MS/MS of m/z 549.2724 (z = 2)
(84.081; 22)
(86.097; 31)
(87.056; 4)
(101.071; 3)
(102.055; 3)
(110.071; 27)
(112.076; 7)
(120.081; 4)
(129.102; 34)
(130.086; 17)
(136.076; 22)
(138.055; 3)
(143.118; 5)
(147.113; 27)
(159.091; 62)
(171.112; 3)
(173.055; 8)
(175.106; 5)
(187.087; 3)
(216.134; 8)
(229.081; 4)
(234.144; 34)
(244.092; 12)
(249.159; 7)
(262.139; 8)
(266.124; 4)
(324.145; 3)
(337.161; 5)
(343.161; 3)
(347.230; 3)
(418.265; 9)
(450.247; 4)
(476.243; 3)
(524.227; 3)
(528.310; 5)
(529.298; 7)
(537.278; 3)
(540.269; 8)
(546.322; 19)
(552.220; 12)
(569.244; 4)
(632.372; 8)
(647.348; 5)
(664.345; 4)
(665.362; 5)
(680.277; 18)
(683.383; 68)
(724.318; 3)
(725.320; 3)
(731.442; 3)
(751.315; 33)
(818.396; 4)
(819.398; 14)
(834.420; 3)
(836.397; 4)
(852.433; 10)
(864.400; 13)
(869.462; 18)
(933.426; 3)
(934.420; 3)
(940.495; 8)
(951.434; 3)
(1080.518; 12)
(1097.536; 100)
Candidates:
  [+27.9949]-EAWHQALSK - 90%
Mods: formylation on the N-terminus
Molecular formula: C49H72N14O15
Share of listed intensity explained: 78%
Bond coverage: 8 of 8
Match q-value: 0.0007
From protein: Carboxyl-terminal processing protease (SAMN05444388_101511, A0A1M5GQG6)
Residues: 683-691
Neutral mass: 1096.530 Da
Residues whose order the peaks leave open: none
Interpreted peaks:
(84.081; 22) "Imm-K-NH3"
(86.097; 31) "Imm-L/I"
(87.056; 4) "?"
(101.071; 3) "Imm-Q"
(102.055; 3) "Imm-E"
(110.071; 27) "Imm-H"
(112.076; 7) "?"
(120.081; 4) "?"
(129.102; 34) "y1-H2O"
(130.086; 17) "y1-NH3"
(136.076; 22) "?"
(138.055; 3) "?"
(143.118; 5) "?"
(147.113; 27) "y1"
(159.091; 62) "Imm-W"
(171.112; 3) "?"
(173.055; 8) "?"
(175.106; 5) "?"
(187.087; 3) "?"
(216.134; 8) "y2-H2O"
(229.081; 4) "b2"
(234.144; 34) "y2"
(244.092; 12) "?"
(249.159; 7) "?"
(262.139; 8) "?"
(266.124; 4) "int(HQ)"
(324.145; 3) "int(WH)"
(337.161; 5) "int(HQA)"
(343.161; 3) "?"
(347.230; 3) "y3"
(418.265; 9) "y4"
(450.247; 4) "int(HQAL)"
(476.243; 3) "?"
(524.227; 3) "a4"
(528.310; 5) "y5-H2O"
(529.298; 7) "y5-NH3"
(537.278; 3) "?"
(540.269; 8) "precursor-H2O++"
(546.322; 19) "y5"
(552.220; 12) "b4"
(569.244; 4) "?"
(632.372; 8) "?"
(647.348; 5) "?"
(664.345; 4) "?"
(665.362; 5) "?"
(680.277; 18) "b5"
(683.383; 68) "y6"
(724.318; 3) "?"
(725.320; 3) "?"
(731.442; 3) "?"
(751.315; 33) "b6"
(818.396; 4) "?"
(819.398; 14) "?"
(834.420; 3) "?"
(836.397; 4) "?"
(852.433; 10) "y7-NH3"
(864.400; 13) "b7"
(869.462; 18) "y7"
(933.426; 3) "b8-H2O"
(934.420; 3) "?"
(940.495; 8) "y8"
(951.434; 3) "b8"
(1080.518; 12) "?"
(1097.536; 100) "precursor"

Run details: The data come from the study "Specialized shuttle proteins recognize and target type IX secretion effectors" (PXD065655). Sample origin: Flavobacterium johnsoniae. Experimental condition: strain: CJ1827 (streptomycin-resistant derivative of ATCC 17061); material: cell lysate; medium: Casitone Yeast Extract (CYE); extract: anti-GFP co-immunoprecipitation after DSSO cross-linking. The protease here was trypsin. Instrument for these spectra: Q Exactive Plus. Multiply charged fragments may be listed at their singly charged m/z, since the data were charge-deconvoluted.